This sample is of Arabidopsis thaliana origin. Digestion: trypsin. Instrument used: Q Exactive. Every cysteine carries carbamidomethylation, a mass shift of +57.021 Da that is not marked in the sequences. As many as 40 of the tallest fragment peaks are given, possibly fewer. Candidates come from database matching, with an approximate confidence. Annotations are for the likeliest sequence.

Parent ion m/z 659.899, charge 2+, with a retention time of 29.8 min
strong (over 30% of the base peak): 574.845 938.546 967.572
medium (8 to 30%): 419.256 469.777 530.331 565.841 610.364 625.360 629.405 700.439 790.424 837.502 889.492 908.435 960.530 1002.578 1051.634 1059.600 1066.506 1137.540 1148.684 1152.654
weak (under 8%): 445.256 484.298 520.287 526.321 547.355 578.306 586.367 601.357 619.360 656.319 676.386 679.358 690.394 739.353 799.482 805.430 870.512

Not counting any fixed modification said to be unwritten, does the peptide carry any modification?
The answer is no.

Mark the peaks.
530.331 -> y5, 629.405 -> y6 +V, 700.439 -> y7 +A, 837.502 -> y8 +H, 419.256 -> y8++, 938.546 -> y9 +T, 469.777 -> y9++, 1051.634 -> y10 +L, 526.321 -> y10++, 1148.684 -> y11 +P, 574.845 -> y11++, 610.364 -> y12++ +A, 619.360 -> b6, 690.394 -> b7 +A, 960.530 -> b10 +VGN, 1059.600 -> b11 +V, 565.841 -> y11-H2O++, 520.287 -> internal-PLTHA

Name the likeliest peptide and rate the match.
VAPLTHAVGNVLK, probability 99%
Looks chimeric with: APGGAPANVAVGIAR/2 at m/z 660.88, with 586.367 -> y6, 799.482 -> y8, 967.572 -> y10, 1152.654 -> y13